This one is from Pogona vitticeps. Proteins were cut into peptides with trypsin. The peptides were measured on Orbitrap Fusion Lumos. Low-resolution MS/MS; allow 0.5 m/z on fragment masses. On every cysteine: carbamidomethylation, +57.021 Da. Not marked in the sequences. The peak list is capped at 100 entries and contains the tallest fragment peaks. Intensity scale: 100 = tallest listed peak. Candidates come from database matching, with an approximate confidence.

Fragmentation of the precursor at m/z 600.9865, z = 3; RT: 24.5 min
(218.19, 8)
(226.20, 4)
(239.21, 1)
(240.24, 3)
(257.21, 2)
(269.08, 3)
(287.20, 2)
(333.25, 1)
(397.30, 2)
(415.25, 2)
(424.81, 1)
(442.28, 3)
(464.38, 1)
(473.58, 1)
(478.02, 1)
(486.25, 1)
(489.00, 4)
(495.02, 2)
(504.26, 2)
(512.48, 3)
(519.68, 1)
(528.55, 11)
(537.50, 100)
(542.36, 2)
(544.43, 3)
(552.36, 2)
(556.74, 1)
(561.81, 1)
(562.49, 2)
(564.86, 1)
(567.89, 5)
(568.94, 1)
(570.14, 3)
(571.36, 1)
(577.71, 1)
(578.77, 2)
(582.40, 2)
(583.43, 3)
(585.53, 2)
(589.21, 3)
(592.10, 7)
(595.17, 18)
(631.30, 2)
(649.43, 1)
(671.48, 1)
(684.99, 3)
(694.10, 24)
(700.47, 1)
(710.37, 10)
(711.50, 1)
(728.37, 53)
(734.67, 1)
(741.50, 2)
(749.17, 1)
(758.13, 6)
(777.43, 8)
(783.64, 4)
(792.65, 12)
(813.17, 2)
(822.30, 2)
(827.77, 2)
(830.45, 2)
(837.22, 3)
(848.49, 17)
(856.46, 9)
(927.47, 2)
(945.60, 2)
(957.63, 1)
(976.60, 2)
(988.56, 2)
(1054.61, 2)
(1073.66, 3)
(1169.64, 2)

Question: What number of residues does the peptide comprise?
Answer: 17 residues long.

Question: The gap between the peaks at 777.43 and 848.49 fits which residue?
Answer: The peaks are 71.06 apart, matching alanine (A) with residue mass 71.04.

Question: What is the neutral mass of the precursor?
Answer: 1799.938 Da, where the mass equals 3 times (m/z − 1.00728).

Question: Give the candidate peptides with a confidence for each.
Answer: GTQKPTDPKASQTKDAK - firm, 99%

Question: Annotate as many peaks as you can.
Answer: y2 218.19 | b3-H2O 269.08 | b4-H2O 397.30 | y9 2+ 489.00 | y10-H2O 2+ or b15 3+ 528.55 | y10 2+ 537.50 | y5-H2O 544.43 | y13-H2O 2+ 684.99 | y13 2+ 694.10 | b7-H2O 710.37 | b7-H2O isotope 711.50 | b7 728.37 | y14 2+ 758.13 | y7 777.43 | b15 2+ 792.65 | y8 848.49 | y10 1073.66

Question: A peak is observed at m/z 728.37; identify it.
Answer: m/z: 728.37 | Ion: b7 | Description: the first 7 residues (GTQKPTD), charge 1+